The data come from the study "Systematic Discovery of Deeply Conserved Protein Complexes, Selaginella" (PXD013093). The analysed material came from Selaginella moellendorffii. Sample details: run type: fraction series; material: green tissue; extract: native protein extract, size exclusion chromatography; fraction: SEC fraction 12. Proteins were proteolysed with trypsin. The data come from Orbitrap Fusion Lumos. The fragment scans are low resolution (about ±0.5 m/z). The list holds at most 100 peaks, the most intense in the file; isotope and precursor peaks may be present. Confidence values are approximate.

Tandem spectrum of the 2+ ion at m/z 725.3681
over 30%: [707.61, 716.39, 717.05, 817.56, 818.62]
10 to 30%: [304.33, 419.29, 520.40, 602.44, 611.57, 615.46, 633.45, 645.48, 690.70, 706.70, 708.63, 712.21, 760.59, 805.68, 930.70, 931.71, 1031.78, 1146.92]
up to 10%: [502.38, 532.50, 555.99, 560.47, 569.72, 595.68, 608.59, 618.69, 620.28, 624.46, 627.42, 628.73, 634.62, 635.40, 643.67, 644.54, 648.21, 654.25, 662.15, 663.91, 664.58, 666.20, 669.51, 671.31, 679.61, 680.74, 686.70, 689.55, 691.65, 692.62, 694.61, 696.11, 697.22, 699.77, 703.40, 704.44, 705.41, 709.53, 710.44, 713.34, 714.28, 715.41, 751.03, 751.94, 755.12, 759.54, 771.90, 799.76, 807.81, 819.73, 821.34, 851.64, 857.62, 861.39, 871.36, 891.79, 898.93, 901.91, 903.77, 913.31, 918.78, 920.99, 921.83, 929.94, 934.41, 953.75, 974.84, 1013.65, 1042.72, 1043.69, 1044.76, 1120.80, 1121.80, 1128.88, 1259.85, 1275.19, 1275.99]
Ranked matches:
1. IDTW(kyn)LGDLLDER 90%
Modified residues: oxidation to kynurenine on W4 | Calculated mass: 1448.7147 Da | Precursor mass error: +4.8 ppm | Bonds covered: 9 of 11 | Stretches of unproven order: I1-D2, E11-R12
Peak labels: 304.33 [y2]; 419.29 [y3]; 502.38 [b4-H2O]; 520.40 [b4]; 532.50 [y4]; 611.57 [y10++]; 615.46 [b5-H2O]; 633.45 [b5]; 634.62 [b5 isotope]; 645.48 [y5]; 716.39 [precursor-H2O++]; 760.59 [y6]; 805.68 [b7]; 817.56 [y7]; 818.62 [y7 isotope]; 918.78 [b8]; 930.70 [y8]; 931.71 [y8 isotope]; 1013.65 [b9-H2O]; 1031.78 [b9]; 1120.80 [y9]; 1121.80 [y9 isotope]